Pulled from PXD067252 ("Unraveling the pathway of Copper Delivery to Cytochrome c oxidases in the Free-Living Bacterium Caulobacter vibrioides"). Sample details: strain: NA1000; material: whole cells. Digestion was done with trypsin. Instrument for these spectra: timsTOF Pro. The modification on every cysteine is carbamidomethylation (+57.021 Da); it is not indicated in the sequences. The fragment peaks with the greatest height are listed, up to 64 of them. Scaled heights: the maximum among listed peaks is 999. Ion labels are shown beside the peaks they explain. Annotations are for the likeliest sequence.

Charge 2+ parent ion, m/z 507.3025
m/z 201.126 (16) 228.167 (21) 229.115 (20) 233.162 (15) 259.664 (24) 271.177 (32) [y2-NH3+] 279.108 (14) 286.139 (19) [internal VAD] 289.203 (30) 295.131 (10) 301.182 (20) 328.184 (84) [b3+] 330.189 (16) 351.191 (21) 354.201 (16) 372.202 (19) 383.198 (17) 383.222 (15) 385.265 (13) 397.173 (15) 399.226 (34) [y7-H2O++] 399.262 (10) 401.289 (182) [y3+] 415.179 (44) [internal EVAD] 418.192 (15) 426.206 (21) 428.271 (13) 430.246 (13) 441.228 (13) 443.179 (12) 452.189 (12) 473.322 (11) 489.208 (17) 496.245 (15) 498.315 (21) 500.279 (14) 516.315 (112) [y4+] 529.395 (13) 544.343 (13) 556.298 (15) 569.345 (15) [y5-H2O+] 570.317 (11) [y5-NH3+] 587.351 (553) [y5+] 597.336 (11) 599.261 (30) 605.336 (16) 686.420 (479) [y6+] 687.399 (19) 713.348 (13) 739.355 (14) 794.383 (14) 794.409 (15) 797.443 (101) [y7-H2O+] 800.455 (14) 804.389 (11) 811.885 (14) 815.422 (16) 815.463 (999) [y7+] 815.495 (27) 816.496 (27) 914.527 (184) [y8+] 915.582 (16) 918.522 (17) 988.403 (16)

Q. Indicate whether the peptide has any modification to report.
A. No, none to report.

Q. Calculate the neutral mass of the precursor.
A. M = (m/z − 1.00728) × 2 = 1012.590 Da.

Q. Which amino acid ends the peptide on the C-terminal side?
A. Residue: arginine (R).

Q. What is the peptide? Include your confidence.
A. VVEVADILR
Reliability: near certain, 99%

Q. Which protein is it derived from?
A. UDP-N-acetylmuramoylalanine--D-glutamate ligase (murD, B8H096), residues 275 to 283.

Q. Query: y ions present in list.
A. y3, y4, y5, y6, y7 and y8.

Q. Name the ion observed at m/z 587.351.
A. m/z 587.351, ion y5+, the last 5 residues (ADILR), charge 1+.